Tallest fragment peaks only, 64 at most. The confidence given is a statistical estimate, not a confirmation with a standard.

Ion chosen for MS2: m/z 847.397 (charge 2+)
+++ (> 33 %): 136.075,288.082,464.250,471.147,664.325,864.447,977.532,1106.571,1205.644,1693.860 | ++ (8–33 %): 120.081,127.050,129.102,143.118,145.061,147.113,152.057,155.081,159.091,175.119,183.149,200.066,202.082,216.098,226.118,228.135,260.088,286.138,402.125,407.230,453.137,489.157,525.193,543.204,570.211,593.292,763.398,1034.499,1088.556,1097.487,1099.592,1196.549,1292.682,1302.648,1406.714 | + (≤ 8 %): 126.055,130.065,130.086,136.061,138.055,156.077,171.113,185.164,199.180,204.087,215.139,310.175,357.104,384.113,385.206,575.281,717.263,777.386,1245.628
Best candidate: (cam)-DDNSVELTVAEGPYK [65%]; DD(cam)NSVELTVAEGPYK [5%]; D(cam)DNSVELTVAEGPYK [5%]
Same sequence; the site is what is uncertain.
Precursor neutral mass: 1692.779 Da
Matched peaks (best match): 129.10: y1-H2O | 130.09: y1-NH3 | 136.08: Imm-Y | 143.12: internal-VA-CO | 145.06: a1 | 147.11: y1 | 155.08: internal-GP | 171.11: internal-VA | 202.08: internal-NS | 215.14: internal-LT | 260.09: a2 | 288.08: b2 | 310.18: y2 | 384.11: b3-H2O | 402.13: b3 | 407.23: y3 | 464.25: y4 | 471.15: b4-H2O | 489.16: b4 | 570.21: b5-H2O | 575.28: y5-H2O | 593.29: y5 | 664.33: y6 | 717.26: b6 | 763.40: y7 | 864.45: y8 | 977.53: y9 | 1088.56: y10-H2O | 1106.57: y10 | 1205.64: y11 | 1292.68: y12 | 1406.71: y13

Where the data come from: Organism of origin: Mus musculus. The study asks how deficiency of insulin-degrading enzyme (IDE) affects protein homeostasis and the unfolded protein response in pancreatic beta cells. Islets from three IDE knockout and three wild-type non-obese diabetic (NOD) mice were compared by label-free proteomics, each sample injected three times. Islets (~100 per mouse) lysed in RIPA, ethanol-precipitated, reduced/alkylated (TCEP/CAA), trypsin digested; nanoLC on 50 cm C18 column, 180 min gradient, Q Exactive Plus, top-10 data-dependent HCD, triplicate injections. The sample: strain: NOD; material: pancreatic islets. Digestion enzyme: trypsin. Multiply charged fragments may be listed at their singly charged m/z, since the data were charge-deconvoluted.